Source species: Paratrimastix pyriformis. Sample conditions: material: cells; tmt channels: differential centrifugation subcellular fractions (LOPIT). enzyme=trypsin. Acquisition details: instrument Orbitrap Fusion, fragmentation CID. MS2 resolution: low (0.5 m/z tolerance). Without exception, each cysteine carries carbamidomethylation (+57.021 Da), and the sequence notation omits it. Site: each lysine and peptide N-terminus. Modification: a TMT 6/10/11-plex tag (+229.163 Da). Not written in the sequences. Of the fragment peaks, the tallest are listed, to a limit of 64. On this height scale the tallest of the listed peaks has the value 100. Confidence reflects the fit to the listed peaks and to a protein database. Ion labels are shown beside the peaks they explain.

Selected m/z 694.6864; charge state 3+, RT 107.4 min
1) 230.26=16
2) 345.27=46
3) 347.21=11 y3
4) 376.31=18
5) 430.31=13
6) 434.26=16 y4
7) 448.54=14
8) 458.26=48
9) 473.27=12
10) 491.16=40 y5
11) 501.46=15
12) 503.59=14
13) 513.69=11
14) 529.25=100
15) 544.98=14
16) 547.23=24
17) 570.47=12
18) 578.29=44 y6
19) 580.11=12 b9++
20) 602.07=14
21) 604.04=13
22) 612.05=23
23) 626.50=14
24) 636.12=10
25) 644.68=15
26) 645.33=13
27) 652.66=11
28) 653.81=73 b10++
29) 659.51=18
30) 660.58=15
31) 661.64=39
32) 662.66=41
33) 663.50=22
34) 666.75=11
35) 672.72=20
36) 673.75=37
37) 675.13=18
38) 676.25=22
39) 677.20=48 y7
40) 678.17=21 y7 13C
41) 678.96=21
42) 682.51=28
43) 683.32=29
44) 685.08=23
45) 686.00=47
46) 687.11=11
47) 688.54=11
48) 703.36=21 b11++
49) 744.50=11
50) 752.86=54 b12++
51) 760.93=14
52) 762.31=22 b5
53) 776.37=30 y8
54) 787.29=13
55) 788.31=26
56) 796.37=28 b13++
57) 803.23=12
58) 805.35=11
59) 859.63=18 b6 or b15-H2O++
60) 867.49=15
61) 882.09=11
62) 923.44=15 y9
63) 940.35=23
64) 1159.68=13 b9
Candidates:
* AVQFSPDGQFVVSGSGDR (very high, 99%)
Mods: only the fixed ones; Chemical formula: C88[13C]4H141N24[15N]O30; Mass error: -0.3 ppm; Explained intensity: 31%; Backbone bonds with an ion: 8 of 17; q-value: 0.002; Protein: Notchless protein (PAPYR_284, A0ABQ8UX47); Neutral mass: 2081.037 Da; Peptide ends: one end was not made by the enzyme; Residues the ladder does not order: A1-S5, P6-Q9, G16-R18